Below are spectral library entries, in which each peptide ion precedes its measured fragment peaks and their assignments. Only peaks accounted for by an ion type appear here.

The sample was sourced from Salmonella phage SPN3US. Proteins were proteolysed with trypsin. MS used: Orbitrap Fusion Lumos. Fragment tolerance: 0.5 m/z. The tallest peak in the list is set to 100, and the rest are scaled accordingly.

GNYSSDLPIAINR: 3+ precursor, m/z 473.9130
136.14; 74 imm Y,
155.16; 23 b2-NH3,
157.09; 23 y1-H2O,
172.15; 31 b2,
175.16; 55 y1,
342.37; 73 y6++,
402.27; 41 y3,
417.79; 16 b8++,
456.21; 38 y8++,
500.25; 23 y9++,
586.30; 59 y5,
683.38; 100 y6,
684.34; 58 y6 M+1
Confidence in the match: near certain

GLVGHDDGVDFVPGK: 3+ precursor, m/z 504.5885
110.26; 5 imm H,
120.31; 16 imm F,
129.24; 10 y1-H2O,
143.30; 37 a2,
147.22; 10 y1,
171.21; 9 b2,
186.26; 4 y2-H2O,
204.28; 15 y2,
283.25; 5 y3-H2O,
301.24; 100 y3,
400.31; 13 y4,
547.35; 5 y5,
662.31; 12 y6,
671.48; 4 y13++,
733.33; 4 b8-H2O,
751.31; 17 b8,
850.38; 4 b9,
965.36; 6 b10
Confidence in the match: near certain

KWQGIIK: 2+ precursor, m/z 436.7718
129.10; 100 y1-H2O,
147.14; 73 y1,
159.11; 16 imm W,
260.21; 26 y2,
298.17; 17 b2-NH3,
315.20; 22 b2,
430.31; 26 y4,
500.21; 11 b4,
541.32; 17 y5-NH3,
558.34; 23 y5,
585.36; 13 a5,
596.28; 16 b5-NH3,
613.30; 30 b5,
698.40; 14 a6,
726.39; 16 b6,
744.36; 57 y6
Confidence in the match: near certain

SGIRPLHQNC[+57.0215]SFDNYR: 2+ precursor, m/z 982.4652
110.18; 19 imm H,
158.06; 16 y1-NH3,
175.12; 76 y1,
397.15; 18 b4-NH3,
414.20; 57 b4,
435.24; 18 y3-NH3,
452.14; 100 y3,
596.30; 16 a6,
624.22; 19 b6,
670.70; 19 y10++,
761.42; 24 b7,
775.78; 22 y12++,
813.86; 23 b14++,
854.03; 18 y13++,
889.41; 21 b8
Confidence in the match: near certain

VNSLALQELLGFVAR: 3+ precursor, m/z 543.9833
120.11; 62 imm F,
175.09; 27 y1,
345.25; 16 y3,
397.24; 12 b4-NH3,
485.23; 14 b5,
492.21; 18 y4,
549.31; 100 y5,
550.23; 12 y5 M+1,
662.36; 49 y6,
726.49; 12 b7,
775.47; 15 y7,
855.33; 16 b8,
904.54; 12 y8
Confidence in the match: near certain